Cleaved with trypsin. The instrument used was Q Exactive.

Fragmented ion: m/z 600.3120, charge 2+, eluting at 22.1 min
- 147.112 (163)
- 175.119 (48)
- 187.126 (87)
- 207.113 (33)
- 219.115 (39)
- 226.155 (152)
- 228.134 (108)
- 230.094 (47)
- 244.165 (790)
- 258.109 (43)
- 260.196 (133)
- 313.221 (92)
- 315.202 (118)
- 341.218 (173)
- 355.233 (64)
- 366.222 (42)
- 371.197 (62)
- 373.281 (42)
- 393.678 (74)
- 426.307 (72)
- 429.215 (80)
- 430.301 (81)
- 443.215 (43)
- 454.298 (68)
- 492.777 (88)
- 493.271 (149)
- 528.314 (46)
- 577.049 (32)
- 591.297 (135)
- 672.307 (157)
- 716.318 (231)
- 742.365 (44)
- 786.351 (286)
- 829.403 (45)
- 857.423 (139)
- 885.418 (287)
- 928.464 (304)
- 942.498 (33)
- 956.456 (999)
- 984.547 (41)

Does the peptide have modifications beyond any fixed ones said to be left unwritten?
None to report.

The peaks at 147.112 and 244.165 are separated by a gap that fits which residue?
Gap 97.053: proline (P), residue mass 97.053.

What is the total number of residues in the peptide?
Number of residues: 10.

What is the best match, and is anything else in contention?
VDRWDNVAPK [0.99]

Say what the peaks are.
147.112 y1, 226.155 y2-H2O, 244.165 y2, 315.202 y3, 393.678 b6(2+), 443.215 b7(2+), 528.314 y5, 591.297 precursor-H2O(2+), 672.307 b5, 786.351 b6, 857.423 a7, 885.418 b7, 928.464 a8, 956.456 b8